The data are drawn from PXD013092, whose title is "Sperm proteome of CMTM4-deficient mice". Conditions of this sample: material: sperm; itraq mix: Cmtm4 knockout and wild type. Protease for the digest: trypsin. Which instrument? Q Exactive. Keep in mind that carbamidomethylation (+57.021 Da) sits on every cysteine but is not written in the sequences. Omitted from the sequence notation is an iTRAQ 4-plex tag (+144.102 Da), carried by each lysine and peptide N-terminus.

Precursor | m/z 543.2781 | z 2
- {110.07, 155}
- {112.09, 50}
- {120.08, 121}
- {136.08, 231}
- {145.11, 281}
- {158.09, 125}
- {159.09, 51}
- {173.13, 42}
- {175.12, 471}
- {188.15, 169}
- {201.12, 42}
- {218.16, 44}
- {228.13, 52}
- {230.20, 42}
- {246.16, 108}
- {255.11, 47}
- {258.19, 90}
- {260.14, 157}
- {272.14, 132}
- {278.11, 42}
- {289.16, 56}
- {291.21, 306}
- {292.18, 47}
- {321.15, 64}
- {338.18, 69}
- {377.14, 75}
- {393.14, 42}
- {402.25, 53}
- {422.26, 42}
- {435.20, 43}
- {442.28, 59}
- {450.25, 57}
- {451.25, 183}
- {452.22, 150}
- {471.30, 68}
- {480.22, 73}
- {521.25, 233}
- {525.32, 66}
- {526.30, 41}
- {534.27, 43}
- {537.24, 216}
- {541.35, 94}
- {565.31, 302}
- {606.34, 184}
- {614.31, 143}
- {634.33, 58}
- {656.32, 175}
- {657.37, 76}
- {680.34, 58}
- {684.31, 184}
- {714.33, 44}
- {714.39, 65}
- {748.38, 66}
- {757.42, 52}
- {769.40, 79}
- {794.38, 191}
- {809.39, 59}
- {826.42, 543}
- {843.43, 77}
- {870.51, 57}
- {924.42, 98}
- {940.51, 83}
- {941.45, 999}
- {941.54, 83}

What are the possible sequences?
FNDLNYR - firm

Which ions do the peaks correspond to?
175.12 = y(1) | 565.31 = y(4) | 145.11 = tag ion | 521.25 = b(3) | 136.08 = immonium Y | 794.38 = y(6) | 606.34 = a(4) | 452.22 = y(3) | 158.09 = y(1)-17 | 120.08 = immonium F | 338.18 = y(2) | 748.38 = b(5) | 321.15 = y(2)-17 | 680.34 = y(5) | 634.33 = b(4) | 112.09 = immonium R-17 | 292.18 = b(1) | 534.27 = precursor-18(2+) | 435.20 = y(3)-17

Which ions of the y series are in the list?
y1, y2, y3, y4, y5 and y6.